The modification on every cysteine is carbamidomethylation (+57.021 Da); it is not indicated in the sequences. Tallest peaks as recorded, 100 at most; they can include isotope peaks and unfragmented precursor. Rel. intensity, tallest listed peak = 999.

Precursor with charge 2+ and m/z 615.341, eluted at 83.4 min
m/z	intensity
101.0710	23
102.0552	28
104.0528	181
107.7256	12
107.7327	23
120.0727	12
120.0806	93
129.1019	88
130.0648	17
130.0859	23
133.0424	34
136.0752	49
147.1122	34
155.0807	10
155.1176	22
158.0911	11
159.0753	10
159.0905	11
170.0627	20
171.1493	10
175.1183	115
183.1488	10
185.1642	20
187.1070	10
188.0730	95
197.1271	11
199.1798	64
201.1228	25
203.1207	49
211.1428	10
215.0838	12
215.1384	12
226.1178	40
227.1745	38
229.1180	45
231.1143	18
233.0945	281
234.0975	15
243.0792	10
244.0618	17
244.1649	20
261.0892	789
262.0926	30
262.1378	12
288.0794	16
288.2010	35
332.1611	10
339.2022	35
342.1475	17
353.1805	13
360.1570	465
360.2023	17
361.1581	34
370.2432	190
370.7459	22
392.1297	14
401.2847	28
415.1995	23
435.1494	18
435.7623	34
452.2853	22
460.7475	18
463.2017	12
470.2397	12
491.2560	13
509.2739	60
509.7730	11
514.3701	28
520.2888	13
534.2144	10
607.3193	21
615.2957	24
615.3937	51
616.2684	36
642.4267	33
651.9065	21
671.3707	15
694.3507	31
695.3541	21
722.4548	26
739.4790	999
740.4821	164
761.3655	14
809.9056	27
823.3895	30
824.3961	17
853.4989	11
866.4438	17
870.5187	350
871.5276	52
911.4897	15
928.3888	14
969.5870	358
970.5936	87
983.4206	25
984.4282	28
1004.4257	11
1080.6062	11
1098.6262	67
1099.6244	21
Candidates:
- MEVMPQLIIR (99%)
PTMs: none | Calculated monoisotopic mass: 1228.6672 Da | Matched intensity: 78% | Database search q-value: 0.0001 | Species: Marchantia polymorpha | Measured neutral mass: 1228.667 Da
Fragment ions: 101.0710 -> immonium Q, 102.0552 -> immonium E, 104.0528 -> immonium M, 158.0911 -> y1-NH3+, 175.1183 -> y1+, 199.1798 -> internal-LI-CO, 201.1228 -> internal-EV-CO, 203.1207 -> internal-VM-CO, 226.1178 -> internal-PQ, 227.1745 -> internal-LI, 229.1180 -> internal-EV, 231.1143 -> internal-VM, 233.0945 -> a2+, 234.0975 -> a2+ 13C, 243.0792 -> b2-H2O+, 261.0892 -> b2+, 262.0926 -> b2+ 13C, 288.2010 -> y2+, 332.1611 -> a3+, 339.2022 -> internal-PQL, 342.1475 -> b3-H2O+, 360.1570 -> b3+, 361.1581 -> b3+ 13C, 370.2432 -> y6++, 370.7459 -> y6++ 13C, 401.2847 -> y3+, 435.7623 -> y7++, 452.2853 -> internal-PQLI, 470.2397 -> internal-MPQL, 514.3701 -> y4+, 642.4267 -> y5+, 722.4548 -> y6-NH3+, 739.4790 -> y6+, 740.4821 -> y6+ 13C, 853.4989 -> y7-NH3+, 870.5187 -> y7+, 871.5276 -> y7+ 13C, 969.5870 -> y8+, 970.5936 -> y8+ 13C, 1098.6262 -> y9+, 1099.6244 -> y9+ 13C

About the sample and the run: Biological source: Marchantia polymorpha. Conditions of this sample: run type: fraction series; material: thallus with rhizoids; pooled conditions: Tak-1, Tak-2, Mpfer-1, Mpmri-1; extract: strong cation exchange fractionation; fraction: SCX fraction 7. Digestion was done with trypsin. Precursors were fragmented using HCD; instrument: Q Exactive Plus.